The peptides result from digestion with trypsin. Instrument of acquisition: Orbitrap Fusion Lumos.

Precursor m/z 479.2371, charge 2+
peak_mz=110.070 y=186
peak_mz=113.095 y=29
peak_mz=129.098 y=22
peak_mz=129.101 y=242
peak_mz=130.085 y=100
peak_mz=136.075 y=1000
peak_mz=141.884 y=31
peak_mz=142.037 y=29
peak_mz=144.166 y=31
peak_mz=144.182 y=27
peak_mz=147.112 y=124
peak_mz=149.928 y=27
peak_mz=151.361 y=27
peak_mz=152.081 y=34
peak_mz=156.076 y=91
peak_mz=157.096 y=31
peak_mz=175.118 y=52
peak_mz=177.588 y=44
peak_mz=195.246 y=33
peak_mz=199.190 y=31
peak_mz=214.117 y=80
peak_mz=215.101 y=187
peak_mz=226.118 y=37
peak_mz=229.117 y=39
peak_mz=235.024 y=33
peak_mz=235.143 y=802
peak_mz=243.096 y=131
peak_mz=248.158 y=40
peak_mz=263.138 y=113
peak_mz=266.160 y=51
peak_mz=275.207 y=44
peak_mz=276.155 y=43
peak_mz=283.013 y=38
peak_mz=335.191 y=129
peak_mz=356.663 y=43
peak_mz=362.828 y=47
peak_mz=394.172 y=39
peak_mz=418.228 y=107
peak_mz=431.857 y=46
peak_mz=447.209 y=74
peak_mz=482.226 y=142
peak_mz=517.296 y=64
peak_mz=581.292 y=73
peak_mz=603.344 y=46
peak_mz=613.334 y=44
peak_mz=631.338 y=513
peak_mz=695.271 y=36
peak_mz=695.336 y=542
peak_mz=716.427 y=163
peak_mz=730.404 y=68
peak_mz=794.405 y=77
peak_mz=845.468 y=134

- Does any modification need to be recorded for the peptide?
  Yes, oxidation on M5.

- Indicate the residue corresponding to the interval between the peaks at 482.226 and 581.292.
  With a residue mass of 99.068, valine (V) matches the gap of 99.066.

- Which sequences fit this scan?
  YVNVM(ox)STK
P(correct): 99%

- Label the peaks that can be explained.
  129.101: y1-H2O
130.085: y1-NH3
136.075: immonium Y
147.112: y1
214.117: VN internal
235.143: a2
248.158: y2
263.138: b2
335.191: y3
418.228: y4-CH4SO
482.226: y4
517.296: y5-CH4SO
581.292: y5
631.338: y6-CH4SO
695.336: y6
730.404: y7-CH4SO
794.405: y7

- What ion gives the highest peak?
  Identity of m/z 136.075: immonium Y - the immonium ion of tyrosine.

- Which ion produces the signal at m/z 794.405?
  That's y7 at m/z 794.405, in other words the last 7 residues (VNVMSTK), charge 1+.

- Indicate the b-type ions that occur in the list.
  b2.